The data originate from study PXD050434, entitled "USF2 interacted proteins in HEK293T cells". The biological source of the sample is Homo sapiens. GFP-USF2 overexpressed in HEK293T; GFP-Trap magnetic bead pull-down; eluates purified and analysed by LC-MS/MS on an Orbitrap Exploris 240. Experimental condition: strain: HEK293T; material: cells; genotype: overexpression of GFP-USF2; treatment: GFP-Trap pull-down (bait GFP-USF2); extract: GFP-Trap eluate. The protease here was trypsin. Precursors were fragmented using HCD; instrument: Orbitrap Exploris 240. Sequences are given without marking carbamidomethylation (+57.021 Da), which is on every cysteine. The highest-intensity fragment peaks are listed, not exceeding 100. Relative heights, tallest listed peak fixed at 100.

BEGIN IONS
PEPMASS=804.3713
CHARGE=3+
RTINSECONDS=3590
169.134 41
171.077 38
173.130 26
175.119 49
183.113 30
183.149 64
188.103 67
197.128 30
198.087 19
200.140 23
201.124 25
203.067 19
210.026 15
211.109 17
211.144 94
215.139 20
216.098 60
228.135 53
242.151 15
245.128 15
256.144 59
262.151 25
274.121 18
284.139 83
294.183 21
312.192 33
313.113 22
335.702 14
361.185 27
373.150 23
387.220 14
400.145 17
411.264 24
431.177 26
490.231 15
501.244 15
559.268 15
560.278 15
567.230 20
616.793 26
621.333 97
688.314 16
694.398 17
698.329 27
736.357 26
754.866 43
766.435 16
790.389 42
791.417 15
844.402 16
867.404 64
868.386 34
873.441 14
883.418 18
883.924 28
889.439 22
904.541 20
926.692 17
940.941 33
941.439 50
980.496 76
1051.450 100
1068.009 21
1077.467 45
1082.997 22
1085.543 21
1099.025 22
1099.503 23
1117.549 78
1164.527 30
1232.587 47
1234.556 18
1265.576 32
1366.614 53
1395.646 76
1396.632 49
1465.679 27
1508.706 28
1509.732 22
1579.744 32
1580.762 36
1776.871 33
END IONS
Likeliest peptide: NTDSLDWALYDHLMDFLADR - very strong, 99%
Modified residues: none
Precursor error: +0.9 ppm
Matched intensity: 41%
Backbone bonds with an ion: 14 of 19
Measured neutral mass: 2410.092 Da
Specificity: one end was not made by the enzyme
Peaks accounted for: y(1) +R at 175.119, y(3) +AD at 361.185, y(5) +FL at 621.333, y(6) +D at 736.357, y(7) +M at 867.404, y(8) +L at 980.496, y(9) +H at 1117.549, y(9)^2 at 559.268, y(10) +D at 1232.587, y(10)^2 at 616.793, y(11) +Y at 1395.646, y(11)^2 at 698.329, y(12) +L at 1508.706, y(12)^2 at 754.866, y(13) +A at 1579.744, y(13)^2 at 790.389, y(14)^2 +W at 883.418, y(15)^2 +D at 940.941, b(2) +NT at 216.098, b(2)-18 at 198.087, b(3)-18 at 313.113, b(4)-18 at 400.145, a(2) at 188.103, DWA internal at 373.150, DSLD internal at 431.177, y(14)^2 isotope at 883.924, y(15)^2 isotope at 941.439